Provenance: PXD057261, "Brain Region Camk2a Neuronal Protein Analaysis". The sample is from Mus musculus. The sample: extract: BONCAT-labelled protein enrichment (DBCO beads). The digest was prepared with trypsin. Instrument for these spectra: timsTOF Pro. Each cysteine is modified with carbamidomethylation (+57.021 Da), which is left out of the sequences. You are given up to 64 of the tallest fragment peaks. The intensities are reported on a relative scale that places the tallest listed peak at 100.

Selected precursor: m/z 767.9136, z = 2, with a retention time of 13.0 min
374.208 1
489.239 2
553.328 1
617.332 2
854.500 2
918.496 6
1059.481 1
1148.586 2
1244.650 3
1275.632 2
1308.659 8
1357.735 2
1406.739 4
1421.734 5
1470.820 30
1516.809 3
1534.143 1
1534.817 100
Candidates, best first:
1. ILM(+15.99)DKPEM(+15.99)SVVLK, very strong, 99%
PTMs: oxidation on M3 and oxidation on M8
Precursor error: -1.3 ppm
Matched intensity: 77%
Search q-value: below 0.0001
Protein: Puromycin-sensitive aminopeptidase (Npepps, Q11011)
Residues: 560-572
Species: Mus musculus
Precursor neutral mass: 1533.813 Da
Peak annotations:
mz,ion
374.208,b3
489.239,b4
617.332,b5
854.500,y8-CH4SO
918.496,y8
1059.481,b9-H2O
1244.650,y11-CH4SO
1275.632,b11
1308.659,y11
1357.735,y12-CH4SO
1421.734,y12
1534.817,precursor